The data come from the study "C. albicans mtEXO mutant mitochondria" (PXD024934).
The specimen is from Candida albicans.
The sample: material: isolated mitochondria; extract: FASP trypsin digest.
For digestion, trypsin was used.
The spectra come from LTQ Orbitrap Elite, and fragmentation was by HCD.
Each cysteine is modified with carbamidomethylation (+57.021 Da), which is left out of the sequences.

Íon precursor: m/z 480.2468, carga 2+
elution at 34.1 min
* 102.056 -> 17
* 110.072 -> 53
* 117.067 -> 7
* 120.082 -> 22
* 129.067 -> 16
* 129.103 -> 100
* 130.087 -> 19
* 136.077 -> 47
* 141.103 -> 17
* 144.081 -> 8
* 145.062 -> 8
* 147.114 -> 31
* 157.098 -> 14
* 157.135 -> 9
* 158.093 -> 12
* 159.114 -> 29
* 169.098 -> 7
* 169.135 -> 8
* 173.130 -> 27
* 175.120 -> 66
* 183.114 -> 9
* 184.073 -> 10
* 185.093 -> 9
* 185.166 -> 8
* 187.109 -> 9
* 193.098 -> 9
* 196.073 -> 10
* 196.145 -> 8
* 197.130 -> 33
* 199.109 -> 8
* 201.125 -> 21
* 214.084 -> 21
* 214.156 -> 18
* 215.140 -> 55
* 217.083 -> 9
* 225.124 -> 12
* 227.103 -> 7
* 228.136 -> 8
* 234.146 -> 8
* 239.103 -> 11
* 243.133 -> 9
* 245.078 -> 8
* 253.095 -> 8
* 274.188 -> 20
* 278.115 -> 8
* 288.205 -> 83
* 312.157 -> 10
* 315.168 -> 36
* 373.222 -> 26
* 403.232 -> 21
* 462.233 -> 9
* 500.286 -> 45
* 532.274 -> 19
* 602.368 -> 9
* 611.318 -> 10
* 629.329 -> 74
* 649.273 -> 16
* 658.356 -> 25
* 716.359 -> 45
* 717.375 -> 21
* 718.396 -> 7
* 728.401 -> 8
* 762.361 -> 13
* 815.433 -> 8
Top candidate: GSSVEPDLR
Confidence: confident, 99%
Mods: none
Formula: C39H66N12O16
Precursor mass error: +7.4 ppm
Intensity explained: 31%
Cleavages seen: 7 of 8
Protein: dynamin GTPase (MGM1, Q5AFB7)
Location: 578-586
Species: Candida albicans
Precursor neutral mass: 958.479 Da
Ion assignments:
mz,ion
102.056,immonium E
117.067,a2
145.062,b2
158.093,y1-17
175.120,y1
214.084,b3-18
288.205,y2
315.168,y5^2
403.232,y3
500.286,y4
611.318,y5-18
629.329,y5
728.401,y6
815.433,y7